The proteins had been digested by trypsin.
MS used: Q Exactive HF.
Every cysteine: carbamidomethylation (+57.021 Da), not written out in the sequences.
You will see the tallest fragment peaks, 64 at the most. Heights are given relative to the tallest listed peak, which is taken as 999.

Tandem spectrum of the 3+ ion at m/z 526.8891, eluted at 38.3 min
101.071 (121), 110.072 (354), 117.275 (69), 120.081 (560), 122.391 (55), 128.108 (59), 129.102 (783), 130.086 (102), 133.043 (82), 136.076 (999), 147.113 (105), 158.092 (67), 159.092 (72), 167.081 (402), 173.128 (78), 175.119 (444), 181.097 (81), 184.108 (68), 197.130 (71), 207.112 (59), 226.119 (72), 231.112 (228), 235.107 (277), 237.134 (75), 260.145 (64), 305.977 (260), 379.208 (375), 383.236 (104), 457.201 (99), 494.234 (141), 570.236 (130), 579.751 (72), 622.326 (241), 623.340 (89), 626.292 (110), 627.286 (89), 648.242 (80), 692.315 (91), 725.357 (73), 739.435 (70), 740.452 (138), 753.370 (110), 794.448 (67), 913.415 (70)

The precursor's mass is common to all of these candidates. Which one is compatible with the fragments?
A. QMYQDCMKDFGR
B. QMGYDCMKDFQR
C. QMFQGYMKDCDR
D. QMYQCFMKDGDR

A
The b and y ion matches total 7 for A, 1 for B, 1 for C and 1 for D.

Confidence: 0.99
Assigned peaks: 175.119 = y1 | 379.208 = y3 | 494.234 = y4 | 622.326 = y5 | 753.370 = y6 | 913.415 = y7 | 457.201 = y7 2+ | 158.092 = y1-NH3 | 570.236 = y9-NH3 2+ | 648.242 = b5-H2O | 101.071 = a1 | 120.081 = immonium F | 133.043 = immonium C(cam) | 136.076 = immonium Y